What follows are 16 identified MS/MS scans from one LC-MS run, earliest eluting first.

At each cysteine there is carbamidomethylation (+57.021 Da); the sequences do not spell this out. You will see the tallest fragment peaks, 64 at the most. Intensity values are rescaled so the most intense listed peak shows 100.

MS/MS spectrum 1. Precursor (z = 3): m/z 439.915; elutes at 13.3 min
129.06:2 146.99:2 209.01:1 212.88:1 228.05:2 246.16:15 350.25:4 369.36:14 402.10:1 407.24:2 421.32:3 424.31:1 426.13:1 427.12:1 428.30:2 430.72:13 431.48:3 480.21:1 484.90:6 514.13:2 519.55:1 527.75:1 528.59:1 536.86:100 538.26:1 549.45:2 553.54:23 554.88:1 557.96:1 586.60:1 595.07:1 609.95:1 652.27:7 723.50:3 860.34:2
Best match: VLHAPERPGDVK
How sure: confident
Alternatives: none
Peak annotations: 228.05 (y2-H2O); 246.16 (y2); 350.25 (b3); 369.36 (y10^3); 407.24 (y11^3); 421.32 (b4); 484.90 (y9^2); 536.86 (b10^2); 553.54 (y10^2)

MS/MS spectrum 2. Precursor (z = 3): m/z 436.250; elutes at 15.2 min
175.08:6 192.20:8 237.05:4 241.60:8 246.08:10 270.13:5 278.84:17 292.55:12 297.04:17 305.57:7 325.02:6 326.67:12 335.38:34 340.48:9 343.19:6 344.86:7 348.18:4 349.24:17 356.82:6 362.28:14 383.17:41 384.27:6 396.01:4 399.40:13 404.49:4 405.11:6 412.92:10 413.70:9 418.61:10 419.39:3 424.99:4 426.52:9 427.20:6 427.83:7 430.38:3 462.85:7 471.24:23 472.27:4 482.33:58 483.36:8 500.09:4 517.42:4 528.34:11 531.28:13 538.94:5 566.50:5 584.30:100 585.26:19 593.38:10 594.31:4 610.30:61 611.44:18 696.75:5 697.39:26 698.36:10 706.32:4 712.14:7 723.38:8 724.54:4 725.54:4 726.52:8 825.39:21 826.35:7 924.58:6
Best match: GREQILQVHAR
How sure: confident
Alternatives: none
Peak annotations: 175.08 (y1); 192.20 (y3^2); 246.08 (y2); 292.55 (b5^2); 305.57 (y5^2); 343.19 (b3); 349.24 (b6^2); 362.28 (y6^2); 383.17 (y3); 384.27 (y3 iso1); 418.61 (y7^2); 462.85 (b8^2); 471.24 (b4); 472.27 (b4 iso1); 482.33 (y4); 483.36 (y4 iso1); 531.28 (b9^2); 584.30 (b5); 585.26 (b5 iso1); 610.30 (y5); 611.44 (y5 iso1); 697.39 (b6); 698.36 (b6 iso1); 723.38 (y6); 724.54 (y6 iso1); 825.39 (b7); 826.35 (b7 iso1); 924.58 (b8)

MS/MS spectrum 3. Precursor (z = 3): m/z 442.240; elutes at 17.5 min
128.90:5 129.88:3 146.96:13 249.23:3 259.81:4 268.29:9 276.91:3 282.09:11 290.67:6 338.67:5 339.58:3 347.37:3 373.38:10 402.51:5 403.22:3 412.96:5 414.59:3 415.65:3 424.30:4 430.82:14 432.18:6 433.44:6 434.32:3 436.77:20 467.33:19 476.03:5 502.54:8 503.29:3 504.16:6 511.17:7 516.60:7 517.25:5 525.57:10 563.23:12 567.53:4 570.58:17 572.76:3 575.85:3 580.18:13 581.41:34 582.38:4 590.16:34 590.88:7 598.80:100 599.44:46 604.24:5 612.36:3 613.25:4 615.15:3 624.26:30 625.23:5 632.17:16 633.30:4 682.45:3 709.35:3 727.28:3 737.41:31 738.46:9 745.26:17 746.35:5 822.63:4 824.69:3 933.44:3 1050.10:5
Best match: KGWAHLQEVEK
How sure: confident
Alternatives: none
Peak annotations: 146.96 (y1); 282.09 (b5-NH3^2 or b5-H2O^2); 290.67 (b5^2); 373.38 (y6^2); 504.16 (y4); 525.57 (b9^2); 563.23 (b5-NH3); 570.58 (y9^2); 580.18 (b5); 590.16 (b10^2); 598.80 (y10^2); 632.17 (y5); 633.30 (y5 iso1); 745.26 (y6); 746.35 (y6 iso1)

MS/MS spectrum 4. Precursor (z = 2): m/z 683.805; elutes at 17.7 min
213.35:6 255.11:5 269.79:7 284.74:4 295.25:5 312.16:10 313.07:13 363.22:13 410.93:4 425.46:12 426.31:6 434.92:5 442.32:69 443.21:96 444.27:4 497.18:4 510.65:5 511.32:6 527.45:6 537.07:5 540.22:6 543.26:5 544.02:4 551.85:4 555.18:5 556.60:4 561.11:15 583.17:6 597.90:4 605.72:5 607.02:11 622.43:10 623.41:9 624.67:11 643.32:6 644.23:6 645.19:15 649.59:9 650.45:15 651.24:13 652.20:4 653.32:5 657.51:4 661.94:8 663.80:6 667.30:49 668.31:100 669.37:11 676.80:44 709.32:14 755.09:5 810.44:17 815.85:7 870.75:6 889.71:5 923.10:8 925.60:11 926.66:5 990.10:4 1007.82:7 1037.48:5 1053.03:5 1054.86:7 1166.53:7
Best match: WEQSGELGGM[Oxidation]TR
How sure: probable
Alternatives: none
Peak annotations: 537.07 (y5); 650.45 (y6)

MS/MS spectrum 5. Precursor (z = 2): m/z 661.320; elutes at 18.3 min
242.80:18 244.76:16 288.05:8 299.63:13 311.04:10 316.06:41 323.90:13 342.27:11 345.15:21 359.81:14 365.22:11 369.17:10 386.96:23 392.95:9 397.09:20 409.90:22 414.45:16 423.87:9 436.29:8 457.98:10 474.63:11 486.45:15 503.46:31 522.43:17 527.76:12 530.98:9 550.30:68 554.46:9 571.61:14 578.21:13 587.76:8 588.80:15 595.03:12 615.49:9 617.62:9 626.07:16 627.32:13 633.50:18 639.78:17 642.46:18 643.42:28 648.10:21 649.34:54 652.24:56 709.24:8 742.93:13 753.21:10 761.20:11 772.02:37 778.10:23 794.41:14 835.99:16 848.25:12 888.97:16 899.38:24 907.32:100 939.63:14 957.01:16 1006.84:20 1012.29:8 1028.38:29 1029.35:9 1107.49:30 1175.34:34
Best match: DVTVEEVNAAM[Oxidation]K
How sure: confident
Alternatives: none
Peak annotations: 288.05 (a3); 316.06 (b3); 365.22 (y3); 397.09 (b4-H2O); 436.29 (y4); 503.46 (y9^2); 550.30 (y5); 554.46 (y10^2); 649.34 (y6); 652.24 (p-H2O^2); 772.02 (b7); 778.10 (y7); 907.32 (y8); 1028.38 (b10); 1029.35 (b10 iso1); 1107.49 (y10); 1175.34 (b11)

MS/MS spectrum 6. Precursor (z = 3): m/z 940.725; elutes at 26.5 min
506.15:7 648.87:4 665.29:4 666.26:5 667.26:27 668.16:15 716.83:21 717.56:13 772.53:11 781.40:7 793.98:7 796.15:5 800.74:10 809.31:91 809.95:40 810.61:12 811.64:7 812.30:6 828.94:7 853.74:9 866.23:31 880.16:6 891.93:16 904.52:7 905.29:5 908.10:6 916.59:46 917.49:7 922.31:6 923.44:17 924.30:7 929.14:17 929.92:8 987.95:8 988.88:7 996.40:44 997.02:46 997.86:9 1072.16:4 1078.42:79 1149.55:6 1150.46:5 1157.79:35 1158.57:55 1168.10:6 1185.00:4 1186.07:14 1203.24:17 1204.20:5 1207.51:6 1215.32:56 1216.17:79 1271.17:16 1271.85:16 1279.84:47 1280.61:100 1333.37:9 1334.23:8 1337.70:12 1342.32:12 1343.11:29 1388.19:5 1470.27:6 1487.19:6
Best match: FNEDCYCTIGQVGNTQHMNEMSGK
How sure: confident
Alternatives: none
Peak annotations: 506.15 (b4); 665.29 (y6); 666.26 (b5); 667.26 (y12^2); 716.83 (y13^2); 796.15 (y7); 809.31 (y15^2); 812.30 (b6-NH3); 853.74 (y22^3); 866.23 (y16^2); 891.93 (y23^3); 916.59 (y17^2); 996.40 (y18^2); 1078.42 (b18^2 or y19^2); 1157.79 (y20^2); 1203.24 (b9); 1204.20 (b9 iso1); 1215.32 (y21^2); 1271.17 (y22-H2O^2); 1279.84 (y22^2); 1333.37 (y12); 1334.23 (y12 iso1); 1337.70 (b23^2)

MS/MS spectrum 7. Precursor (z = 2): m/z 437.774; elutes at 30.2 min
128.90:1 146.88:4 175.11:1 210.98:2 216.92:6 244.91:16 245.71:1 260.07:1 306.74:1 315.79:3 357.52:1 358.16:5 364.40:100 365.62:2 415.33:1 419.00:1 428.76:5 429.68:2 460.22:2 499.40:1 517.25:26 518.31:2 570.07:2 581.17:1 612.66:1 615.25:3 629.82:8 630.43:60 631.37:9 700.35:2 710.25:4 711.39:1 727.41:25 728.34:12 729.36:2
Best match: FPIGTVIK
How sure: confident
Alternatives: none
Peak annotations: 146.88 (y1); 216.92 (a2); 244.91 (b2); 260.07 (y2); 315.79 (y6^2); 358.16 (b3); 364.40 (y7^2); 428.76 (p-H2O^2); 517.25 (y5); 518.31 (y5 iso1); 615.25 (b6); 630.43 (y6); 631.37 (y6 iso1); 700.35 (a7); 710.25 (b7-H2O); 711.39 (b7-H2O iso1); 727.41 (y7)

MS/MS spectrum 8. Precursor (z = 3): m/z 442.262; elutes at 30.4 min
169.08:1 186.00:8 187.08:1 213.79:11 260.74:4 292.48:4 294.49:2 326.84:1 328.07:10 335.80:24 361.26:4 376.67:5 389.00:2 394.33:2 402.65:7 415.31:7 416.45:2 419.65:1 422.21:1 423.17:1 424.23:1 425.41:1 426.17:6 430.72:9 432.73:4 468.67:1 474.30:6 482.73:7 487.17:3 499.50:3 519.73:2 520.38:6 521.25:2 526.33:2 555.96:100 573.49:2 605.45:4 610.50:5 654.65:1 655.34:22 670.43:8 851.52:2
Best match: KNPFPAPVLSVR
How sure: confident
Alternatives: none
Peak annotations: 328.07 (b6^2); 335.80 (y6^2); 361.26 (y3); 376.67 (b7^2); 426.17 (b8^2); 474.30 (y4); 482.73 (b9^2); 487.17 (b4); 526.33 (b10^2); 573.49 (y5); 655.34 (b6); 670.43 (y6); 851.52 (b8)

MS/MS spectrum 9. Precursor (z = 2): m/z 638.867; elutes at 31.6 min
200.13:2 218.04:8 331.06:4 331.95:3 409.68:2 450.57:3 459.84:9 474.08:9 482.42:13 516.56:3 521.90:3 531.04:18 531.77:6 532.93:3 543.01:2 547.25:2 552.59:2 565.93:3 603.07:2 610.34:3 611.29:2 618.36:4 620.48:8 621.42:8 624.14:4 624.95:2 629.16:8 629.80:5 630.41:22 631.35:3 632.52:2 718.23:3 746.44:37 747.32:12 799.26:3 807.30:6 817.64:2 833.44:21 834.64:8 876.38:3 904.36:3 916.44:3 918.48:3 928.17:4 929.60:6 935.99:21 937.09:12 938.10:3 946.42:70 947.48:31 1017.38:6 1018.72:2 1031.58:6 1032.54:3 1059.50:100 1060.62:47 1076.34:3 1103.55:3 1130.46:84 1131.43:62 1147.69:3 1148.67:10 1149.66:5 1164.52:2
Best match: LAERFESLLAK
How sure: confident
Alternatives: none
Peak annotations: 200.13 (y2-H2O); 218.04 (y2); 331.06 (y3); 482.42 (y8^2); 531.04 (y5); 629.80 (p-H2O^2); 746.44 (b6); 747.32 (b6 iso1); 807.30 (y7); 833.44 (b7); 946.42 (b8); 947.48 (b8 iso1); 1059.50 (b9); 1060.62 (b9 iso1); 1130.46 (b10); 1131.43 (b10 iso1)

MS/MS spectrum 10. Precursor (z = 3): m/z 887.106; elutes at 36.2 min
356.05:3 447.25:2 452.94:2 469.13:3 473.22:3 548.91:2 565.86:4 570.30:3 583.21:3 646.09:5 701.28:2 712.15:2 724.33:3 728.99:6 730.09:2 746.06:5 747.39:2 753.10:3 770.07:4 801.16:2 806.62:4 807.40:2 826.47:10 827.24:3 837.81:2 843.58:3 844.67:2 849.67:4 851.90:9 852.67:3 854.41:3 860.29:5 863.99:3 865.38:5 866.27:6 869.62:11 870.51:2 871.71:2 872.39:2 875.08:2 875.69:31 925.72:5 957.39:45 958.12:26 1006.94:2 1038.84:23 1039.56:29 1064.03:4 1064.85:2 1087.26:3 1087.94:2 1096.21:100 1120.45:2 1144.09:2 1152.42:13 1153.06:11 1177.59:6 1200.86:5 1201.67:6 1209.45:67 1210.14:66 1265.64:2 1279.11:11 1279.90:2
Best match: LQNLNYFDM[Oxidation]VDVAQVGSTRPGYR
How sure: probable
Alternatives: none
Peak annotations: 356.05 (b3); 469.13 (b4); 583.21 (b5); 646.09 (y12^2); 753.10 (y14^2); 826.47 (y15^2); 957.39 (y17^2); 1038.84 (y18^2); 1096.21 (y19^2); 1120.45 (y10); 1152.42 (y20^2 or b21-H2O^2); 1209.45 (y21^2)

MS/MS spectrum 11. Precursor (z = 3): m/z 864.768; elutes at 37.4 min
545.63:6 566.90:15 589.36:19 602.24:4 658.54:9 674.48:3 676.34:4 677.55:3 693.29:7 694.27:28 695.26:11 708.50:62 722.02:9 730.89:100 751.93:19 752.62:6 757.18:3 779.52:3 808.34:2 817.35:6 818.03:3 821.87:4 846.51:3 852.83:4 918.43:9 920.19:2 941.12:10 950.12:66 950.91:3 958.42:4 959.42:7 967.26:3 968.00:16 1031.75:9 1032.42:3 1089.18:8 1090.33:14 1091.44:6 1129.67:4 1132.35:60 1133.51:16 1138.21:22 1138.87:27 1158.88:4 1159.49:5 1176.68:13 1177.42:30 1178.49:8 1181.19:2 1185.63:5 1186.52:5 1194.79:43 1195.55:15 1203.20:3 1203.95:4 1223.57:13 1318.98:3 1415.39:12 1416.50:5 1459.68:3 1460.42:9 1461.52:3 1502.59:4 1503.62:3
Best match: TVNGHAIPPAMSPDAPDYVQNVLGK at M+1
How sure: probable
Alternatives: none
Peak annotations: 566.90 (y10^2); 602.24 (y11^2); 693.29 (b7); 708.50 (y13^2); 751.93 (y14^2); 757.18 (y7); 817.35 (y15^2); 852.83 (y16^2); 920.19 (y8); 950.12 (y18^2); 958.42 (b10); 967.26 (b19^2); 1031.75 (b20^2); 1132.35 (y10); 1133.51 (y10 iso1); 1138.21 (b22^2); 1138.87 (y22^2); 1194.79 (b23^2); 1223.57 (b24^2); 1415.39 (y13); 1416.50 (y13 iso1); 1459.68 (b15); 1502.59 (y14); 1503.62 (y14 iso1)

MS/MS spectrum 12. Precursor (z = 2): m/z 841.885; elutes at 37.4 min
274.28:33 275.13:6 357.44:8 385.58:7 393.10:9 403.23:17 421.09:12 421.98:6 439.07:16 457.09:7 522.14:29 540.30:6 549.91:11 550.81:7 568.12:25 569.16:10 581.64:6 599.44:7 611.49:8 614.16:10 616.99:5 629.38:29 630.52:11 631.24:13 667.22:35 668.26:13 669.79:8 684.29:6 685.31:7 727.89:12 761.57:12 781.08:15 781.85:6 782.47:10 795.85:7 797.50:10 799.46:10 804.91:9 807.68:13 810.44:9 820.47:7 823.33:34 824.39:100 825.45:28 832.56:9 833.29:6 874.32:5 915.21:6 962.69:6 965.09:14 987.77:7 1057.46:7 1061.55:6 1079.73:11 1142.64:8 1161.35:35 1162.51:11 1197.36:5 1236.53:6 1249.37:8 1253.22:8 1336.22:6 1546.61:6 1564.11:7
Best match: M[Oxidation]INFPVSDWM[Oxidation]PDAK
How sure: probable
Alternatives: none
Peak annotations: 522.14 (b4); 832.56 (p-H2O^2); 965.09 (y8); 1161.35 (y10); 1162.51 (y10 iso1); 1236.53 (b10-NH3); 1253.22 (b10)

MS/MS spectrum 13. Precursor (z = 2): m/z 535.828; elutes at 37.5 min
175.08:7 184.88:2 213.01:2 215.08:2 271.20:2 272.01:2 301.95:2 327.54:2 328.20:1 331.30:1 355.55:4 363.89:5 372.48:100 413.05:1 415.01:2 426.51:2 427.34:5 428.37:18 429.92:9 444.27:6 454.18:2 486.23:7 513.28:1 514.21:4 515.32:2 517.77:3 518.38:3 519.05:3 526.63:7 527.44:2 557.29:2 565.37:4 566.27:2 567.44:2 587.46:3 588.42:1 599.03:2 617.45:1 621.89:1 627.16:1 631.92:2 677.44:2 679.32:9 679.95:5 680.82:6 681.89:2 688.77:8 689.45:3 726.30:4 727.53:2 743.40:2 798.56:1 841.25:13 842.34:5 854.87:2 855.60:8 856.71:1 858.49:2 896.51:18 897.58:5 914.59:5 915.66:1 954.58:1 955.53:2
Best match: VLDWILRR
How sure: confident
Alternatives: none
Peak annotations: 175.08 (y1); 372.48 (y5^2); 427.34 (y3-NH3); 429.92 (y6^2); 444.27 (y3); 514.21 (b4); 557.29 (y4); 841.25 (y6-NH3); 842.34 (y6-NH3 iso1); 896.51 (b7); 897.58 (b7 iso1)

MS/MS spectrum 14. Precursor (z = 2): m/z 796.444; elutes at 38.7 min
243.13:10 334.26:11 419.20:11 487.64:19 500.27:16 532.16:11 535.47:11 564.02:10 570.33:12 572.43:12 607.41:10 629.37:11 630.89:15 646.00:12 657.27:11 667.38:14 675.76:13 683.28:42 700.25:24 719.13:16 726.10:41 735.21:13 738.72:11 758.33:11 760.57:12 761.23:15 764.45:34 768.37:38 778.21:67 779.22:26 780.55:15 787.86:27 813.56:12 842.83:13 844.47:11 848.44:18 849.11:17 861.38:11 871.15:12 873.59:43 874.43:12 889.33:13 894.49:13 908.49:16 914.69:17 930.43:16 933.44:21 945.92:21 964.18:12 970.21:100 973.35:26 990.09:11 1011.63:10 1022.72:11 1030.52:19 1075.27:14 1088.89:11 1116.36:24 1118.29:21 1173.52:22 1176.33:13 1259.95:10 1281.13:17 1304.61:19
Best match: IFASGSGVGINLSTLR
How sure: probable
Alternatives: none
Peak annotations: 243.13 (b2-H2O); 419.20 (b4); 630.89 (y13^2); 719.13 (b8); 758.33 (b9-H2O); 873.59 (y8); 874.43 (y8 iso1); 889.33 (b10); 1116.36 (b12 or y11); 1173.52 (y12); 1304.61 (b14)

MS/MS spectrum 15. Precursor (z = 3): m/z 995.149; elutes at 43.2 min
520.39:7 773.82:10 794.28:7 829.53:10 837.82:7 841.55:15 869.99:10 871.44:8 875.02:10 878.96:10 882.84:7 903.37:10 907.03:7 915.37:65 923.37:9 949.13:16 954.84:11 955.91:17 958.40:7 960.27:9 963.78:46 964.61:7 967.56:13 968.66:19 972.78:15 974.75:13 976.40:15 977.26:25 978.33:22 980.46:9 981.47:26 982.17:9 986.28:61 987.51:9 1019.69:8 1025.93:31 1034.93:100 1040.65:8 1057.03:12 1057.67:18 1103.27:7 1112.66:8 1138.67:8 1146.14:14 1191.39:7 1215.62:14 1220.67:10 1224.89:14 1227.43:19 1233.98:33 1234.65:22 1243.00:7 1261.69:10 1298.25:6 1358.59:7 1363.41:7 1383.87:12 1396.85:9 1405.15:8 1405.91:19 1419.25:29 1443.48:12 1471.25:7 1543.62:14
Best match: RGDGQTAPDAAELTGNMAGLAAPDWAEGLK
How sure: probable
Alternatives: none
Peak annotations: 869.99 (b18-H2O^2); 878.96 (b18^2); 915.37 (y8); 954.84 (b20-H2O^2); 963.78 (b20^2); 972.78 (y19^2); 986.28 (y9); 1025.93 (b22-H2O^2); 1034.93 (b22^2); 1227.43 (y12); 1233.98 (b25^2); 1405.15 (y29-H2O^2); 1419.25 (b29^2); 1543.62 (y15)

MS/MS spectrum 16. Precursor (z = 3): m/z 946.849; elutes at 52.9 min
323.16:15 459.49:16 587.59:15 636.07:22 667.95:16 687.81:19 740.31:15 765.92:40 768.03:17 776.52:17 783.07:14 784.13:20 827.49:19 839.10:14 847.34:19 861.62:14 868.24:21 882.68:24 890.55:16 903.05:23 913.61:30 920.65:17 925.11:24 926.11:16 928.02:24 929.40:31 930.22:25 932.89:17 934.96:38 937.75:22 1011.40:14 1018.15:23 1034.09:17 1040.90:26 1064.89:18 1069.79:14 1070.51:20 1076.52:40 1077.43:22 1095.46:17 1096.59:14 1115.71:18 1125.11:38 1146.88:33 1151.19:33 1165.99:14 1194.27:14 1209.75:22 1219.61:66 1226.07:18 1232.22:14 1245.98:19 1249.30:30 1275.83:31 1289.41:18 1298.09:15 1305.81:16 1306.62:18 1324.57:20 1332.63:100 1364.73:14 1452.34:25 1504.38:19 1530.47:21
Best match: LSALRTENPELAQMVADQIANTALLR
How sure: probable
Alternatives: none
Peak annotations: 827.49 (b15^2); 920.65 (b17^2); 929.40 (y17^2); 1040.90 (b19^2); 1076.52 (b20^2); 1219.61 (b23^2); 1332.63 (b25^2)

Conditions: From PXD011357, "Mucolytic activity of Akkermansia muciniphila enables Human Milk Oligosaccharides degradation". The material is from Akkermansia muciniphila ATCC BAA-835. The study asks whether Akkermansia muciniphila can grow on human milk and degrade human milk oligosaccharides using its mucin-degrading enzymes. Label-free proteomics compared cells grown in basal medium with purified mucin (15 h) against cells grown with 10% human milk (48 h), with 4 biological replicates each and each gel lane cut into three slices. Cell pellets lysed in SDS/DTT buffer by sonication; 40 µg protein run on a Bis-Tris gel, each lane cut into 3 slices, in-gel trypsin digestion; nLC-MS/MS on LTQ-Orbitrap XL, MaxQuant label-free quantification. Recorded for this sample: strain: Muc T (ATCC BAA-835); material: cells; genotype: wild type; medium: basal medium with 0.5% purified mucin; time: 15 h. Digestion enzyme: trypsin. Method used for fragmentation: CID. Low-resolution MS/MS; allow 0.5 m/z on fragment masses.